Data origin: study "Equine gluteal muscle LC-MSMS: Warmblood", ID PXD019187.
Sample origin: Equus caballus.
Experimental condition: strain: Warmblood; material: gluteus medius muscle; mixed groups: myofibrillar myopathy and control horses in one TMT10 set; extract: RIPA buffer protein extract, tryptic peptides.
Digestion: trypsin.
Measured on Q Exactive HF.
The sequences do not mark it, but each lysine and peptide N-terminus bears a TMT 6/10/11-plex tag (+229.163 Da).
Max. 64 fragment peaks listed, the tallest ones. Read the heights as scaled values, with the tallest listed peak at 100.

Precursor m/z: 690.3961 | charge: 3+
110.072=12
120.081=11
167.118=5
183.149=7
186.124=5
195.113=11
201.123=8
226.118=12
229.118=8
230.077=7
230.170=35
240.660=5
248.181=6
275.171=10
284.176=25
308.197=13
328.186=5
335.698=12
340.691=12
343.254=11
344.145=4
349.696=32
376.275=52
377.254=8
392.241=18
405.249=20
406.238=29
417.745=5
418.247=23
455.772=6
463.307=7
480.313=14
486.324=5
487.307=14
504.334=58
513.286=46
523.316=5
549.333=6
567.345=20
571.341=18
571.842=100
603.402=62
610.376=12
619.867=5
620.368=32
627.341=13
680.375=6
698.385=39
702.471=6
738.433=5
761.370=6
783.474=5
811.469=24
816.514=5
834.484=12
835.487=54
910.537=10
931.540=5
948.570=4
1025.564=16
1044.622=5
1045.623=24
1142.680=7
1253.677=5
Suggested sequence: LHSMIVDLDNVVQK (prob. 0.99)
Modified residues: only the fixed ones
Calculated monoisotopic mass: 2068.1756 Da
Matched intensity: 58%
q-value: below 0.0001
Observed mass: 2068.166 Da
Annotated peaks: y1 (376.28); y2 (504.33); y3 (603.40); y4 (702.47); y5 (816.51); y6 (931.54); y7 (1044.62); b1 (343.25); b2 (480.31); b2++ (240.66); b3 (567.35); b3++ (284.18); b4 (698.39); b4++ (349.70); b5 (811.47); b5++ (406.24); b6 (910.54); b6++ (455.77); b7 (1025.56); b7++ (513.29); b9 (1253.68); b9++ (627.34); y2-H2O (486.32); y2-NH3 (487.31); b3-H2O (549.33); b3-H2O++ (275.17); b4-H2O (680.38); b4-H2O++ (340.69); a5 (783.47); int(DL-CO) (201.12); int(DL) (229.12); int(DN) (230.08); int(IVD) (328.19); int(DLD) (344.15); imm(H) (110.07); whole tag (230.17)